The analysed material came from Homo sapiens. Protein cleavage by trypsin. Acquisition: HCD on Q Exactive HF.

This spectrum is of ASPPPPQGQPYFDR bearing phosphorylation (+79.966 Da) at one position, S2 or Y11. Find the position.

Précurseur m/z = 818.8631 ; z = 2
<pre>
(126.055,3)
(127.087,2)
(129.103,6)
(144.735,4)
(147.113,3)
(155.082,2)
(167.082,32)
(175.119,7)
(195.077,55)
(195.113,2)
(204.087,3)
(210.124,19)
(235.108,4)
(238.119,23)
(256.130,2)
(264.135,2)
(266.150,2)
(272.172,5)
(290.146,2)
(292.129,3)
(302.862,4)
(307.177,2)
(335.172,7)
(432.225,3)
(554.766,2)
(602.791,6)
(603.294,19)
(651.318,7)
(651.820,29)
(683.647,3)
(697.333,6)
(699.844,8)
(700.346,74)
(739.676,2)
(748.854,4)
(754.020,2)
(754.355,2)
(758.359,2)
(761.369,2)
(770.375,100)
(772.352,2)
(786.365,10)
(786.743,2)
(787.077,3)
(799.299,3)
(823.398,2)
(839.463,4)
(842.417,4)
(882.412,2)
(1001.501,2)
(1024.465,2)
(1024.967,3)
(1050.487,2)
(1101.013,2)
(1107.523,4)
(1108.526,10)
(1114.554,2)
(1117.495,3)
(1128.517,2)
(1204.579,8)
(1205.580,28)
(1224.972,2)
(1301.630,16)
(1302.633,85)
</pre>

The fragment evidence, y12++ at 699.844, y10 at 1204.579 and y11 at 1301.630, agrees with S2 but not with Y11. Modification site S2, peptide AS(+79.97)PPPPQGQPYFDR.

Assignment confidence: high
Matched peaks: y1 (175.12) | b3-H3PO4 (238.12) | y2 (290.15) | b4-H3PO4 (335.17) | b5-H3PO4 (432.23) | y10++ (602.79) | y11++ (651.32) | y5 (697.33) | y12++ (699.84) | b9-H3PO4 (842.42) | y7 (882.41) | y9 (1107.52) | y10 (1204.58) | y11 (1301.63)